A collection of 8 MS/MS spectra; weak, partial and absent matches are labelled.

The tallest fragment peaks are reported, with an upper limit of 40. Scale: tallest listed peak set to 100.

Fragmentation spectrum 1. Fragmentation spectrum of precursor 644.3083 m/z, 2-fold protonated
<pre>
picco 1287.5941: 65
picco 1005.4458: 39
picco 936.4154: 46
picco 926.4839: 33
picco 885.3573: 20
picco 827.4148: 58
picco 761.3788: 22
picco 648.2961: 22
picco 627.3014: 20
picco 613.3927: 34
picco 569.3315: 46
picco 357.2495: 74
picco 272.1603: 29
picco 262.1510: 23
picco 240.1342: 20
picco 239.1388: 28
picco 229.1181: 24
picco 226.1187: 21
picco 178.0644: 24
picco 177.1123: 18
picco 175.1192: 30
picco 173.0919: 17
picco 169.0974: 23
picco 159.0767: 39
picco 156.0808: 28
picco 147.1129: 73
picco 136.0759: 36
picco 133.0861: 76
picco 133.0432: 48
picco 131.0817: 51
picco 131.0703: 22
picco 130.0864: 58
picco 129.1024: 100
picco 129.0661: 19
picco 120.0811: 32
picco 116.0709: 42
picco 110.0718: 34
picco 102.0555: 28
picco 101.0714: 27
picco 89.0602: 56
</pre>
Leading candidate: SADSVEEPDPLK picked at isotope +1, 0.99
Theoretical neutral mass: 1285.6038 Da | Explained intensity: 37% | Source protein: Junctional cadherin 5-associated protein (Jcad, Q5DTX6) | Location: 1245-1256 | Residues whose order the peaks leave open: S1-A2, D3-S4, P8-D9, P10-L11
Explained peaks:
m/z 102.06: immonium E
m/z 129.10: y1-H2O
m/z 130.09: y1-NH3
m/z 131.08: a2
m/z 147.11: y1
m/z 159.08: b2
m/z 357.25: y3
m/z 569.33: y5
m/z 827.41: y7
m/z 926.48: y8

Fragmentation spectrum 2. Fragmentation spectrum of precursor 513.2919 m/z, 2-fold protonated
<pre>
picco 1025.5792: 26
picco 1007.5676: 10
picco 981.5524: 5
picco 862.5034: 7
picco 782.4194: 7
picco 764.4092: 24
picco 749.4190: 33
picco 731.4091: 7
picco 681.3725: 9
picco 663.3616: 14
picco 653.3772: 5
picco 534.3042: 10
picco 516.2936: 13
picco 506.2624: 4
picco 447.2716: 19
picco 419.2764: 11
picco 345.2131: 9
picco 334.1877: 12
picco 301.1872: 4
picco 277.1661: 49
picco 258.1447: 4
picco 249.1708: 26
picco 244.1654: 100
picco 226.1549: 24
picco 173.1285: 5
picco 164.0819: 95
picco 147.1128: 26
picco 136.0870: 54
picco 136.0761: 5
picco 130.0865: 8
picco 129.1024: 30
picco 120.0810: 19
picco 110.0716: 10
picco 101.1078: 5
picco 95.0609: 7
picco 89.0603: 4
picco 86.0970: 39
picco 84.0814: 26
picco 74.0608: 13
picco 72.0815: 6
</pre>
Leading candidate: [+26.0157]-HIGISFTPK, 0.75
Explained peaks:
m/z 74.06: immonium T
m/z 84.08: immonium K-NH3
m/z 86.10: immonium L/I
m/z 101.11: immonium K
m/z 110.07: immonium H
m/z 120.08: immonium F
m/z 129.10: y1-H2O
m/z 130.09: y1-NH3
m/z 136.09: a1
m/z 147.11: y1
m/z 164.08: b1
m/z 226.15: y2-H2O
m/z 244.17: y2
m/z 249.17: a2
m/z 258.14: int(GIS)
m/z 277.17: b2
m/z 334.19: b3
m/z 345.21: y3
m/z 419.28: a4
m/z 447.27: b4
m/z 516.29: b5-H2O
m/z 534.30: b5
m/z 653.38: a6
m/z 663.36: b6-H2O
m/z 681.37: b6
m/z 731.41: y7-H2O
m/z 749.42: y7
m/z 764.41: b7-H2O
m/z 782.42: b7
m/z 862.50: y8
m/z 1025.58: prec

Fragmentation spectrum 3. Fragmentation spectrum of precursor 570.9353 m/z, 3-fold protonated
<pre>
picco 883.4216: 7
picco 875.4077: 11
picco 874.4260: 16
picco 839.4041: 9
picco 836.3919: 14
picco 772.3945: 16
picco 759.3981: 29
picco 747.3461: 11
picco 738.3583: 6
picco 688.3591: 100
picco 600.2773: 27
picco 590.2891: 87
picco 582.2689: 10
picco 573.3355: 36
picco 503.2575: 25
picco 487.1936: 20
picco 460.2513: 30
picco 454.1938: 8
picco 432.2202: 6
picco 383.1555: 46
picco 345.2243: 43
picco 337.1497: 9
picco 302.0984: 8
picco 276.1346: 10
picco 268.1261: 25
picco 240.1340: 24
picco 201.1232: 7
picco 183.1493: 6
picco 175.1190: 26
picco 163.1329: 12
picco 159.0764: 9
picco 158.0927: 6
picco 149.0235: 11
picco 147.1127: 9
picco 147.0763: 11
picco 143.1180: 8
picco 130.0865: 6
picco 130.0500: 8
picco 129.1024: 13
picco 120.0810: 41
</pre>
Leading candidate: IPGNW[+31.9898]FQM[+15.9949]VSAQER, 0.85
Theoretical neutral mass: 1709.7832 Da | Precursor error: +0.5 ppm | Explained intensity: 38% | Residues whose order the peaks leave open: I1-W5, M8-V9, Q12-E13
Explained peaks:
m/z 120.08: immonium F
m/z 158.09: y1-NH3
m/z 175.12: y1
m/z 183.15: a2
m/z 432.22: y3
m/z 487.19: int(PGNW[+31.9898])
m/z 503.26: y4
m/z 582.27: b5-H2O
m/z 590.29: y5
m/z 600.28: b5
m/z 747.35: b6
m/z 772.39: y7-CH4SO
m/z 836.39: y7
m/z 875.41: b7

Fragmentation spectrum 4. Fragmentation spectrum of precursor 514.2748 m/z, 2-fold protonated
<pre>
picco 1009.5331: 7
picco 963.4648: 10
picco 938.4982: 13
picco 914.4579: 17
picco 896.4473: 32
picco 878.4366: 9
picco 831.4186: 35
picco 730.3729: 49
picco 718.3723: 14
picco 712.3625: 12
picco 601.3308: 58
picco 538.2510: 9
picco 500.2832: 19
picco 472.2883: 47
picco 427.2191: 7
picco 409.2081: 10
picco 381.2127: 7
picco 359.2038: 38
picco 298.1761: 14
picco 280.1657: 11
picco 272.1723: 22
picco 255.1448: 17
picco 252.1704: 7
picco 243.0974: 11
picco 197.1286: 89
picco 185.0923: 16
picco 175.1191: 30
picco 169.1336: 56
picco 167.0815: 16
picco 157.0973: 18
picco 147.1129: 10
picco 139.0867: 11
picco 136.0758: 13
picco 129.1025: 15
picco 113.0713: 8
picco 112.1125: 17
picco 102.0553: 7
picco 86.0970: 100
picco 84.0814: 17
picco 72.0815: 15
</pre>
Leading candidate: [+26.0157]-LGTEEISPR, 0.35
Explained peaks:
m/z 86.10: immonium L/I
m/z 102.06: immonium E
m/z 112.11: a1
m/z 157.10: int(SP-CO)
m/z 167.08: int(SP-H2O)
m/z 169.13: a2
m/z 175.12: y1
m/z 185.09: int(SP)
m/z 197.13: b2
m/z 255.14: y2-NH3
m/z 272.17: y2
m/z 280.17: b3-H2O
m/z 298.18: b3
m/z 359.20: y3
m/z 409.21: b4-H2O
m/z 427.22: b4
m/z 472.29: y4
m/z 538.25: b5-H2O
m/z 601.33: y5
m/z 712.36: y6-H2O
m/z 730.37: y6
m/z 831.42: y7

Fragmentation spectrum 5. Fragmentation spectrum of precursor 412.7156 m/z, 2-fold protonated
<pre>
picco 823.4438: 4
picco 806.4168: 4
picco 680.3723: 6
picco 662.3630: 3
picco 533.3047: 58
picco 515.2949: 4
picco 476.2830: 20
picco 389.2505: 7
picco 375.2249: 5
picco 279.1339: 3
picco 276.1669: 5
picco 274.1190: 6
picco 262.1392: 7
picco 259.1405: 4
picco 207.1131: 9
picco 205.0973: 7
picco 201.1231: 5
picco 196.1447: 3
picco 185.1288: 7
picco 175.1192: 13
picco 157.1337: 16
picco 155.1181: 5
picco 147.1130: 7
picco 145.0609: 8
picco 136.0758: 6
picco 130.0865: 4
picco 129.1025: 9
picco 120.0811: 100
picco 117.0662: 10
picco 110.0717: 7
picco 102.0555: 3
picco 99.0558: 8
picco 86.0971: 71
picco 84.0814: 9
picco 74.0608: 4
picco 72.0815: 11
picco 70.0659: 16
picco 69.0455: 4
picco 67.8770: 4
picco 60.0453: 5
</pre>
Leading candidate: GSFGSITR, 0.99
Theoretical neutral mass: 823.4188 Da | Precursor error: -2.6 ppm | Explained intensity: 69% | Residues whose order the peaks leave open: G1-S2
Explained peaks:
m/z 60.05: immonium S
m/z 74.06: immonium T
m/z 86.10: immonium L/I
m/z 117.07: a2
m/z 120.08: immonium F
m/z 145.06: b2
m/z 175.12: y1
m/z 201.12: int(SI)
m/z 205.10: int(FG)
m/z 259.14: y2-NH3
m/z 274.12: b3-H2O
m/z 276.17: y2
m/z 389.25: y3
m/z 476.28: y4
m/z 515.29: y5-H2O
m/z 533.30: y5
m/z 662.36: y6-H2O
m/z 680.37: y6

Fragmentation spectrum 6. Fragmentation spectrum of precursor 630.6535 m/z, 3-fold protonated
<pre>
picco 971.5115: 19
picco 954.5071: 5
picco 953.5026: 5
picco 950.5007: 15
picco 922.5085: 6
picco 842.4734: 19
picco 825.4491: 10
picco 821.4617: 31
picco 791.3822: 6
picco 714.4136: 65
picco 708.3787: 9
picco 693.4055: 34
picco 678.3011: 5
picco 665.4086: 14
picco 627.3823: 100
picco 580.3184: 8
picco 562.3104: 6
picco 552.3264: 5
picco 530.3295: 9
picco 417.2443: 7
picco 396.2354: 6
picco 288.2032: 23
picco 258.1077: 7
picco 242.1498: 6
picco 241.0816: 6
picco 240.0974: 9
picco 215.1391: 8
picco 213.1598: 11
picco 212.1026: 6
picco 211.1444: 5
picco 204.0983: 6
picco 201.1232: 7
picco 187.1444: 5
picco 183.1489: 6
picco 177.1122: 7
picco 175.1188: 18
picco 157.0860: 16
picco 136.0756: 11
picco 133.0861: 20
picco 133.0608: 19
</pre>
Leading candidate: LGS[+79.9663]RPSLQEQSPLELR, 0.45 or LGS[+79.9663]RPSIQEQSPLELR, 0.45 or LGSRPS[+79.9663]LQEQSPLELR, 0.05
Explained peaks, assuming the first:
m/z 175.12: y1
m/z 183.15: int(PL-CO)
m/z 201.12: int(SL)
m/z 211.14: int(PL)
m/z 240.10: int(QE-H2O)
m/z 242.15: int(LQ)
m/z 258.11: int(QE)
m/z 288.20: y2
m/z 396.24: b4-H3PO4
m/z 417.24: y3
m/z 530.33: y4
m/z 580.32: b6-H3PO4
m/z 627.38: y5
m/z 678.30: b6
m/z 693.41: b7-H3PO4
m/z 714.41: y6
m/z 791.38: b7
m/z 821.46: b8-H3PO4
m/z 825.45: y7-NH3
m/z 842.47: y7
m/z 950.50: b9-H3PO4
m/z 953.50: y8-H2O
m/z 954.51: y8-H2O M+1
m/z 971.51: y8

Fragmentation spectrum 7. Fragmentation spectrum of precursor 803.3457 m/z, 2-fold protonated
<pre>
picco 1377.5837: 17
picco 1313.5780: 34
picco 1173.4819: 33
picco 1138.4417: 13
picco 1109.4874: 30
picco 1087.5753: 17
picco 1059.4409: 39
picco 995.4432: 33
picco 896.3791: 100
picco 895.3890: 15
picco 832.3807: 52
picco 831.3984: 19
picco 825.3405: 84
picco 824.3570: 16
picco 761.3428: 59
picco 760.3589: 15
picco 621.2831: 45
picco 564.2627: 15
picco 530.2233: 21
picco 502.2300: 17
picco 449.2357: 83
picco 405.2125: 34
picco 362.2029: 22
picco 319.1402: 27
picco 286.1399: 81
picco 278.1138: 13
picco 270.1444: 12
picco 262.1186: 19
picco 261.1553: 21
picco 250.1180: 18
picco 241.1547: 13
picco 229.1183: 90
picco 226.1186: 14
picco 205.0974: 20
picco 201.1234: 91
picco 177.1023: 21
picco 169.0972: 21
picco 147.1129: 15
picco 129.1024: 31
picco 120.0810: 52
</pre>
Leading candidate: VEGFNYAGM[+15.9949]GN[+0.9840]STNK, 0.99
Theoretical neutral mass: 1604.6777 Da | Precursor error: -0.5 ppm | Explained intensity: 85% | Source protein: ATP-dependent RNA helicase A (Dhx9, O70133) | Location: 40-54 | Residues whose order the peaks leave open: V1-E2, G8-M9
Explained peaks:
m/z 120.08: immonium F
m/z 129.10: y1-H2O
m/z 147.11: y1
m/z 177.10: int(GF-CO)
m/z 201.12: a2
m/z 205.10: int(GF)
m/z 229.12: b2
m/z 250.12: int(NY-CO)
m/z 261.16: y2
m/z 262.12: int(FN)
m/z 278.11: int(NY)
m/z 286.14: b3
m/z 319.14: int(GFN)
m/z 362.20: y3
m/z 449.24: y4
m/z 530.22: y10^2
m/z 564.26: y5
m/z 621.28: y6
m/z 761.34: y8-CH4SO
m/z 825.34: y8
m/z 832.38: y9-CH4SO
m/z 896.38: y9
m/z 995.44: y10-CH4SO
m/z 1059.44: y10
m/z 1109.49: y11-CH4SO
m/z 1173.48: y11
m/z 1313.58: y13-CH4SO
m/z 1377.58: y13

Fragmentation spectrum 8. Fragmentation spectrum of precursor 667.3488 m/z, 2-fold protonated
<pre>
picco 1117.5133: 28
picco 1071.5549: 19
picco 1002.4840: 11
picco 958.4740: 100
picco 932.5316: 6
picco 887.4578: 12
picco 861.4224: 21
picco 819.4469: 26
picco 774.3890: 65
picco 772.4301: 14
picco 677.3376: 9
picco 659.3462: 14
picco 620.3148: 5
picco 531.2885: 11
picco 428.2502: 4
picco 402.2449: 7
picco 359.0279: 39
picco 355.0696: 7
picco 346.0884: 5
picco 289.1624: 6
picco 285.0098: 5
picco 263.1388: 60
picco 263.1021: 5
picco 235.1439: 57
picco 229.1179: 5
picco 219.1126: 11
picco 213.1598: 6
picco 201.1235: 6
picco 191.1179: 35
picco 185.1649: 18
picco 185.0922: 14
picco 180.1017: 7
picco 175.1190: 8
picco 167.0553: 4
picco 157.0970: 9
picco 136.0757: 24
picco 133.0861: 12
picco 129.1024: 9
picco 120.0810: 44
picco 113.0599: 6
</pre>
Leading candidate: YVLPSPGQGRPY, 0.99
Theoretical neutral mass: 1332.6826 Da | Precursor error: +0.3 ppm | Explained intensity: 54% | Source protein: Xin actin-binding repeat-containing protein 1 (Xirp1, O70373) | Location: 809-820 | Residues whose order the peaks leave open: Y1-V2, Q8-Y12
Explained peaks:
m/z 136.08: immonium Y
m/z 157.10: int(PS-CO)
m/z 185.09: int(PS)
m/z 185.16: int(VL-CO)
m/z 213.16: int(VL)
m/z 235.14: a2
m/z 263.14: b2
m/z 620.31: y5
m/z 677.34: y6
m/z 774.39: y7
m/z 861.42: y8
m/z 958.47: y9
m/z 1071.55: y10

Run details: The study covers Homo sapiens and Mus musculus. Pull-down study testing whether FILIP1 and other myotube proteins bind differently to two filamin C (FLNc) fragments. His-tagged FLNc domains 1-3 and domains 18-21 on Ni-NTA beads were used as bait in lysates of differentiated mouse C2 myotubes, with empty beads as control; one gel band per lane was analysed. Digest: trypsin. The peptides were measured on Q Exactive. Charge deconvolution was applied to those fragments whose charge was readable.